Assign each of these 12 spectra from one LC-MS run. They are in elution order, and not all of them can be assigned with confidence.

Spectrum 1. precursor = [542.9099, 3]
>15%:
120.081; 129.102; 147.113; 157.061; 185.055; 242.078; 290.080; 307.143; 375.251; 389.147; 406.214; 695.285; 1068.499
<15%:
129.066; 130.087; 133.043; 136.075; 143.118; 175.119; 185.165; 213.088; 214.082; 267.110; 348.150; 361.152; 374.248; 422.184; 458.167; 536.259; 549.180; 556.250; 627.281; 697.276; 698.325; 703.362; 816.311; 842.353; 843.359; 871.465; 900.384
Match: HEAFESDLAAHQ(deam)DR (likely, 80%)
Labelled peaks: 175.119 [y1+] | 556.250 [y4+] | 627.281 [y5+] | 698.325 [y6+] | 406.214 [y7++] | 267.110 [b2+] | 816.311 [b7+] | 120.081 [imm. F]

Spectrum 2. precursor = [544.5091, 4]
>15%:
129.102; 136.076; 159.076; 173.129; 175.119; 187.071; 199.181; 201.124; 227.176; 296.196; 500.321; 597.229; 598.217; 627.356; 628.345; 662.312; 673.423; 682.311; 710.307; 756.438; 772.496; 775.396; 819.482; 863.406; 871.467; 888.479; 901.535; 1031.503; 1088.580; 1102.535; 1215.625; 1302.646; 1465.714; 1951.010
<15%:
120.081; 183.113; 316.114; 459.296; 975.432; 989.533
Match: HESENLYSIAC(cam)DKPQ(deam)QVR (toss-up, 50%); alternatively HESENLYSIAC(cam)DKPQQ(deam)VR (toss-up, 45%)
From protein: Collagen alpha-2(VI) chain (COL6A2, P12110)
Position in protein: 767-784
Protein's organism: Homo sapiens
Labelled peaks for the leading candidate: 175.119 [y1+] | 628.345 [y5+] | 756.438 [y6+] | 871.467 [y7+] | 1031.503 [y8+] | 1102.535 [y9+] | 1215.625 [y10+] | 1302.646 [y11+] | 1465.714 [y12+] | 597.229 [b5+] | 710.307 [b6+] | 136.076 [imm. Y]

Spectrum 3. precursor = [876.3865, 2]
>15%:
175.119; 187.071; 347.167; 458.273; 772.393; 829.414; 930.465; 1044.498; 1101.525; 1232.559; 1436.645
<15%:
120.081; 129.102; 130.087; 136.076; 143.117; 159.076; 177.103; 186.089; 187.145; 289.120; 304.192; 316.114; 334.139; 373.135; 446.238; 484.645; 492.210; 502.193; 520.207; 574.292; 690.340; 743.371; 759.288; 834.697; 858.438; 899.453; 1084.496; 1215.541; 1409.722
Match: GEQ(deam)GFMGNTGPTGAVGDR (near certain, 99%)
Modifications: deamidation on Q3
From protein: Collagen alpha-2(IV) chain (COL4A2, P08572)
Position in protein: 1350-1367
Protein's organism: Homo sapiens
Labelled peaks: 175.119 [y1+] | 347.167 [y3+] | 446.238 [y4+] | 574.292 [y6+] | 772.393 [y8+] | 829.414 [y9+] | 930.465 [y10+] | 1044.498 [y11+] | 1101.525 [y12+] | 1232.559 [y13+] | 1436.645 [y15+] | 187.071 [b2+] | 316.114 [b3+] | 373.135 [b4+] | 520.207 [b5+] | 1084.496 [y12-NH3+] | 1215.541 [y13-NH3+] | 502.193 [b5-H2O+] | 159.076 [a2+] | 492.210 [a5+] | 334.139 [int. Q(deam)GF] | 120.081 [imm. F]

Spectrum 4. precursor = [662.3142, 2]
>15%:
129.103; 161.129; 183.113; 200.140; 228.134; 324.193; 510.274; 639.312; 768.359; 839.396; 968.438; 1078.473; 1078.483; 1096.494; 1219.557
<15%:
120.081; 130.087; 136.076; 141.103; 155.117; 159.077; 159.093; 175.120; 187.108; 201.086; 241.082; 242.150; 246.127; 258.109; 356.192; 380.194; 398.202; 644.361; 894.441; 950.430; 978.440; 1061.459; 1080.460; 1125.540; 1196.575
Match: no reliable match

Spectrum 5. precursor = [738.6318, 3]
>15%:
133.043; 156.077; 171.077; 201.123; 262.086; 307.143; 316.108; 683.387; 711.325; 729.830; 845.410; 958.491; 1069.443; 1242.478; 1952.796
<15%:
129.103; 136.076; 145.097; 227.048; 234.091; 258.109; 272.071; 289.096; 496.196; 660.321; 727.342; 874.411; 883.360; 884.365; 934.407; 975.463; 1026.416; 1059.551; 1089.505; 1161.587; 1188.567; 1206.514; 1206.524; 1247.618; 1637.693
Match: TC(cam)SEC(cam)QELHWGDPGLQC(cam)H (very likely, 90%)
Modifications: carbamidomethylation on C2, carbamidomethylation on C5 and carbamidomethylation on C17
From protein: Laminin subunit beta-2 (LAMB2, P55268)
Position in protein: 1124-1141
Protein's organism: Homo sapiens
Cleavage: one end was not made by the enzyme
Labelled peaks: 156.077 [y1+] | 316.108 [y2+] | 711.325 [y6+] | 1069.443 [y9+] | 1206.514 [y10+] | 1952.796 [y16+] | 262.086 [b2+] | 234.091 [a2+] | 496.196 [int. HWGD] | 133.043 [imm. C(cam)]

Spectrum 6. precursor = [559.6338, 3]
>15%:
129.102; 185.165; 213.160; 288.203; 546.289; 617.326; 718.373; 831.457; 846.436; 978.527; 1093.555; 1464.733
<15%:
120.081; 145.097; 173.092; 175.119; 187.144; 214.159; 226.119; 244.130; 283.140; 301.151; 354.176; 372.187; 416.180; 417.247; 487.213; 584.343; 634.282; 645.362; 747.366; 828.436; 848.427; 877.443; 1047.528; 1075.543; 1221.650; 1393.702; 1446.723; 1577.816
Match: VLAGDKN(deam)FITAEELR (near certain, 98%)
Modifications: deamidation on N7
From protein: Alpha-actinin-4 (ACTN4, O43707)
Position in protein: 854-868
Protein's organism: Homo sapiens
Labelled peaks: 175.119 [y1+] | 288.203 [y2+] | 417.247 [y3+] | 546.289 [y4+] | 617.326 [y5+] | 718.373 [y6+] | 831.457 [y7+] | 978.527 [y8+] | 1093.555 [y9+] | 1221.650 [y10+] | 1393.702 [y12+] | 1464.733 [y13+] | 1577.816 [y14+] | 213.160 [b2+] | 584.343 [b6+] | 846.436 [b8+] | 1075.543 [y9-H2O+] | 1446.723 [y13-H2O+] | 185.165 [a2+] | 145.097 [int. TA-CO] | 173.092 [int. TA] | 244.130 [int. DK] | 301.151 [int. GDK] | 372.187 [int. AGDK] | 416.180 [int. GDKN(deam)] | 120.081 [imm. F]

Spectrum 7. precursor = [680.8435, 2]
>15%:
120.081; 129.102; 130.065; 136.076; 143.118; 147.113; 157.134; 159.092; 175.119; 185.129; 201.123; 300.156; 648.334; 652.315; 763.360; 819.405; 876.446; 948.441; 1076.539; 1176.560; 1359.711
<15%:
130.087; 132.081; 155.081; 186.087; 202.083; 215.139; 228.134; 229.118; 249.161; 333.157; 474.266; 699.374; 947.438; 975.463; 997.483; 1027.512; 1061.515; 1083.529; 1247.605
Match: LADLEC(cam)ALQ(deam)QAK (long shot, 35%); alternatively LADLEC(cam)ALQQ(deam)AK (long shot, 35%)
Labelled peaks for the leading candidate: 147.113 [y1+] | 819.405 [y7+] | 948.441 [y8+] | 1176.560 [y10+] | 1247.605 [y11+] | 185.129 [b2+] | 300.156 [b3+] | 129.102 [y1-H2O+] | 130.087 [y1-NH3+] | 201.123 [y2-NH3+] | 157.134 [a2+]

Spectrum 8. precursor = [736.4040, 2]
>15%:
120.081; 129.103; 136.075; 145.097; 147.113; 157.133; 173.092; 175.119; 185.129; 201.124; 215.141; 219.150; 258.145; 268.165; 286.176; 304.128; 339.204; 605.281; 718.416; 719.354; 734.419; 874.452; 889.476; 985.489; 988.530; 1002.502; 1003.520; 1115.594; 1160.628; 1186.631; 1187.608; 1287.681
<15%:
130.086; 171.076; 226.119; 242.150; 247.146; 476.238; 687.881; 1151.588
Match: LATALQK(fo)LEEAEK (very likely, 90%)
Modifications: formylation on K7
Labelled peaks: 147.113 [y1+] | 476.238 [y4+] | 605.281 [y5+] | 874.452 [y7+] | 1002.502 [y8+] | 1115.594 [y9+] | 1186.631 [y10+] | 1287.681 [y11+] | 185.129 [b2+] | 286.176 [b3+] | 129.103 [y1-H2O+] | 130.086 [y1-NH3+] | 258.145 [y2-H2O+] | 985.489 [y8-NH3+] | 268.165 [b3-H2O+] | 339.204 [b4-H2O+] | 157.133 [a2+] | 145.097 [int. AT-CO] | 173.092 [int. AT] | 242.150 [int. LQ]

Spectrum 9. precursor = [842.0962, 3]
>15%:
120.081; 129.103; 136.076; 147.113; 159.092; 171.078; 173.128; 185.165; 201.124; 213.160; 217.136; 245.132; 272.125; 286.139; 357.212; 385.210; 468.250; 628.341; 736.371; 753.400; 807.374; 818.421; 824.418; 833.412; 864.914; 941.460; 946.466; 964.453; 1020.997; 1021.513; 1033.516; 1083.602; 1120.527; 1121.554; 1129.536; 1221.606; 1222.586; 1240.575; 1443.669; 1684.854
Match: IGDVVLSIDGINAQGMTHLEAQN(deam)K (likely, 70%); alternatively IGDVVLSIDGINAQGMTHLEAQ(deam)NK (long shot, 15%)
From protein: PDZ and LIM domain protein 5 (PDLIM5, Q96HC4)
Position in protein: 46-69
Protein's organism: Homo sapiens
Labelled peaks for the leading candidate: 147.113 [y1+] | 941.460 [y8+] | 1129.536 [y10+] | 964.453 [y18++] | 1020.997 [y19++] | 286.139 [b3+] | 385.210 [b4+] | 1684.854 [b17+] | 129.103 [y1-H2O+] | 1240.575 [y11-NH3+] | 357.212 [a4+] | 272.125 [int. GDV]

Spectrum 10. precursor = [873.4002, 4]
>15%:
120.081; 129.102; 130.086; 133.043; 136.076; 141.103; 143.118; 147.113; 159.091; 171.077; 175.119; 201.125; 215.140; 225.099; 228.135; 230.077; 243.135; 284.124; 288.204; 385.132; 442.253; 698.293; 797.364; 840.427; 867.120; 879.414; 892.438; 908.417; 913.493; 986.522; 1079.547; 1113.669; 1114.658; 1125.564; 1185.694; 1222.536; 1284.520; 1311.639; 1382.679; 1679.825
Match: SHC(cam)IAEVENDEMPADLPSLAADFVESK(me)DVC(cam)K (long shot, 25%); alternatively SHC(cam)IAEVENDEMPADLPSLAADFVE(me)SKDVC(cam)K (long shot, 5%); alternatively SHC(cam)IAEVENDEMPADLPSLAADFVESKD(me)VC(cam)K (long shot, 5%)
Labelled peaks for the leading candidate: 147.113 [y1+] | 879.414 [y7+] | 1125.564 [y9+] | 1311.639 [y11+] | 1382.679 [y12+] | 1679.825 [y15+] | 840.427 [y15++] | 225.099 [b2+] | 385.132 [b3+] | 698.293 [b6+] | 797.364 [b7+] | 1284.520 [b11+] | 129.102 [y1-H2O+] | 130.086 [y1-NH3+] | 284.124 [int. PAD] | 120.081 [imm. F] | 133.043 [imm. C(cam)]

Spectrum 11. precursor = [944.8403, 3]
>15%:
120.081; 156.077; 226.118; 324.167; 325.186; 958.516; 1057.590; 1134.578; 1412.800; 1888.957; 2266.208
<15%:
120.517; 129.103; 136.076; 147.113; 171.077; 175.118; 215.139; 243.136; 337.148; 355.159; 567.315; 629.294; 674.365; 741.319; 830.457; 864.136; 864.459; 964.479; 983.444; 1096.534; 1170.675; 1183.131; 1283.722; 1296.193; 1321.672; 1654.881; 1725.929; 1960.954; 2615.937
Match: LEPQVPEQWAELELIVQRPGPVPAH (very likely, 90%)
Modifications: none
From protein: Laminin subunit beta-2 (LAMB2, P55268)
Position in protein: 627-651
Protein's organism: Homo sapiens
Cleavage: one end was not made by the enzyme
Labelled peaks: 156.077 [y1+] | 324.167 [y3+] | 674.365 [y7+] | 830.457 [y8+] | 958.516 [y9+] | 1057.590 [y10+] | 1170.675 [y11+] | 1412.800 [y13+] | 2266.208 [y20+] | 1183.131 [y21++] | 864.136 [y23+++] | 243.136 [b2+] | 567.315 [b5+] | 215.139 [a2+] | 226.118 [int. PQ] | 325.186 [int. PQV] | 355.159 [int. EPQ] | 741.319 [int. PEQWAE]

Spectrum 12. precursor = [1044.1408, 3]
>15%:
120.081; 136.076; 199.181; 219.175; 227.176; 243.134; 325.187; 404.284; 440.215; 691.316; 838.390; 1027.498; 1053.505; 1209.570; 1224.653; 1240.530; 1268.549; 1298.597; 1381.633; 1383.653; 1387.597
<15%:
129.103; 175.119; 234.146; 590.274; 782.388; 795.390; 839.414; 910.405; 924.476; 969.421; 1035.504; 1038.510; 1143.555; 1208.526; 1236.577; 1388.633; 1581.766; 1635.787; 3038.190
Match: ELLENPVQPINDMSYFGC(cam)LDSVMEN(deam)SK (toss-up, 50%)
Labelled peaks: 234.146 [y2+] | 1240.530 [y11+] | 1387.597 [y12+] | 243.134 [b2+] | 129.103 [y1-H2O+] | 120.081 [imm. F] | 136.076 [imm. Y]

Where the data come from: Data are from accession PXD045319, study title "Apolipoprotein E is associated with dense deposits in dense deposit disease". Derived from Homo sapiens. Experimental condition: material: laser-microdissected glomeruli (FFPE kidney biopsy). Cleaved with trypsin.